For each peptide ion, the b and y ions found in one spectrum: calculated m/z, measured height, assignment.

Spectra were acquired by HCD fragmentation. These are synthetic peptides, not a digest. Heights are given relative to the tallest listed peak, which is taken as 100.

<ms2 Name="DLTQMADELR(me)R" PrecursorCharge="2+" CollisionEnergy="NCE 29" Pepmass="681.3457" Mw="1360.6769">
<mass>175.119 229.118 330.166 458.225 458.320 516.766 567.290 587.362 589.265 623.832 660.302 773.426 775.329 904.467 1187.573</mass>
<y>25 12 8 5 12 9 20 36 4 100 4 9 4 3 13</y>
<annotation>"y1+" "b2+" "b3+" "b4+" "y3+" "y8++" "y9++" "y4+" "b5+" "y10++" "b6+" "y6+" "b7+" "y7+" "b10+"</annotation>
</ms2>

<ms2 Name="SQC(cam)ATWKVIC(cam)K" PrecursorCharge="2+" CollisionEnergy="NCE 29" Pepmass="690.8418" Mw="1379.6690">
<mass>147.113 216.098 307.143 376.129 420.228 447.166 503.281 519.296 548.213 583.296 734.293 833.470 862.388 934.518 961.456 1005.555 1074.540 1165.586 1234.571</mass>
<y>30 95 100 33 41 10 3 35 10 67 4 39 3 57 37 51 31 88 10</y>
<annotation>"y1+" "b2+" "y2+" "b3+" "y3+" "b4+" "y8++" "y4+" "b5+" "y9++" "b6+" "y6+" "b7+" "y7+" "b8+" "y8+" "b9+" "y9+" "b10+"</annotation>
</ms2>

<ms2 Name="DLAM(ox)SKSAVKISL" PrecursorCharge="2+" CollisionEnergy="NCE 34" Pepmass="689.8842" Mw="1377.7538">
<mass>132.102 219.134 229.118 300.155 332.218 447.191 460.313 524.279 534.223 540.310 559.381 575.829 580.821 624.337 630.419 632.371 662.318 717.451 749.350 820.387 845.545 919.455 932.578 1047.550 1079.613 1150.650 1160.634</mass>
<y>14 73 100 86 12 31 33 4 10 14 6 16 37 14 4 4 6 10 10 24 6 51 16 10 4 4 2</y>
<annotation>"y1+" "y2+" "b2+" "b3+" "y3+" "b4+" "y4+" "b10++" "b5+" "y10++" "y5+" "y11++" "b11++" "b12++" "y6+" "y12++" "b6+" "y7+" "b7+" "b8+" "y8+" "b9+" "y9+" "b10+" "y10+" "y11+" "b11+"</annotation>
</ms2>

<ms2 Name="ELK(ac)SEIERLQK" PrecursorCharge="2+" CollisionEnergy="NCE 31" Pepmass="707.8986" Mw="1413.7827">
<mass>147.113 243.134 275.171 388.255 413.239 458.267 500.271 501.783 514.275 544.357 570.817 586.835 629.314 634.846 643.377 673.399 786.483 915.526 1002.558 1027.542 1140.626 1172.663 1268.684</mass>
<y>12 5 6 5 29 4 3 5 2 17 1 56 2 2 15 24 30 28 100 7 7 23 10</y>
<annotation>"y1+" "b2+" "y2+" "y3+" "b3+" "y7++" "b4+" "y8++" "b8++" "y4+" "b9++" "y9++" "b5+" "b10++" "y10++" "y5+" "y6+" "y7+" "y8+" "b8+" "b9+" "y9+" "b10+"</annotation>
</ms2>

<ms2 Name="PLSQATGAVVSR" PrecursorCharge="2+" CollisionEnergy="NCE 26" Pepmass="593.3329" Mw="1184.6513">
<mass>175.119 211.144 262.151 298.176 361.219 426.235 460.288 488.265 497.272 531.325 544.807 588.346 598.320 689.394 726.378 760.431 825.446 888.490 924.515 975.522 1088.606</mass>
<y>2 37 5 16 7 12 5 4 15 4 3 28 5 44 2 42 3 21 2 100 12</y>
<annotation>"y1+" "b2+" "y2+" "b3+" "y3+" "b4+" "y4+" "y10++" "b5+" "y5+" "y11++" "y6+" "b6+" "y7+" "b8+" "y8+" "b9+" "y9+" "b10+" "y10+" "y11+"</annotation>
</ms2>

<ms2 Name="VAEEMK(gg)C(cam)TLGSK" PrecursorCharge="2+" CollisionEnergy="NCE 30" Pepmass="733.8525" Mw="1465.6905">
<mass>147.113 171.113 234.145 291.166 300.155 404.250 429.198 454.237 505.298 519.757 560.238 584.278 648.800 665.329 684.318 802.376 907.467 962.407 1038.507 1063.455 1167.550 1176.539 1296.592</mass>
<y>18 80 21 72 32 31 24 10 31 33 7 15 39 100 67 15 99 4 85 5 73 7 46</y>
<annotation>"y1+" "b2+" "y2+" "y3+" "b3+" "y4+" "b4+" "y7++" "y5+" "y8++" "b5+" "y9++" "y10++" "y6+" "y11++" "b6+" "y7+" "b7+" "y8+" "b8+" "y9+" "b9+" "y10+"</annotation>
</ms2>

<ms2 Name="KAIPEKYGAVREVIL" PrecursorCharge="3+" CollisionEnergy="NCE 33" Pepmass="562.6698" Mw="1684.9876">
<mass>132.102 200.139 245.186 313.223 410.276 415.742 539.319 574.345 629.398 638.867 667.414 671.878 687.393 721.412 728.466 743.935 779.454 799.504 856.525 1019.588 1147.683</mass>
<y>100 33 22 67 6 6 17 19 8 6 14 17 72 56 11 17 11 14 67 42 8</y>
<annotation>"y1+" "b2+" "y2+" "b3+" "b4+" "b7++" "b5+" "y10++" "y5+" "y11++" "b6+" "b12++" "y12++" "b13++" "y6+" "y13++" "y14++" "y7+" "y8+" "y9+" "y10+"</annotation>
</ms2>

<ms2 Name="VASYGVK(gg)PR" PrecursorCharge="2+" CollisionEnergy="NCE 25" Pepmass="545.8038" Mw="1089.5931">
<mass>171.113 175.119 258.145 272.172 335.703 417.235 421.208 460.751 478.230 496.270 514.310 577.298 613.378 670.399 819.436 833.463 920.495 991.532</mass>
<y>45 3 29 31 8 18 4 57 8 26 48 3 23 100 11 39 87 14</y>
<annotation>"b2+" "y1+" "b3+" "y2+" "y5++" "y6++" "b4+" "y7++" "b5+" "y8++" "y3+" "b6+" "y4+" "y5+" "b7+" "y6+" "y7+" "y8+"</annotation>
</ms2>

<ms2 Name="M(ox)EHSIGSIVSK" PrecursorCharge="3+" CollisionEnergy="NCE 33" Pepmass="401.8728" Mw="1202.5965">
<mass>147.113 167.110 223.652 234.145 251.092 333.213 414.144 446.297 501.176 533.329 590.351 614.260 671.282 703.435 758.314 790.467</mass>
<y>32 2 3 100 2 77 13 17 13 11 44 3 6 2 5 2</y>
<annotation>"y1+" "y3++" "y4++" "y2+" "b4++" "y3+" "b3+" "y4+" "b4+" "y5+" "y6+" "b5+" "b6+" "y7+" "b7+" "y8+"</annotation>
</ms2>

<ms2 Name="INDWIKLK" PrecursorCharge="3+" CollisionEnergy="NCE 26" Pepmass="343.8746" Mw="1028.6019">
<mass>147.113 228.134 260.197 344.231 388.292 401.745 458.766 501.376 687.455 770.420 802.482</mass>
<y>100 7 61 67 54 25 54 60 52 7 38</y>
<annotation>"y1+" "b2+" "y2+" "y5++" "y3+" "y6++" "y7++" "y4+" "y5+" "b6+" "y6+"</annotation>
</ms2>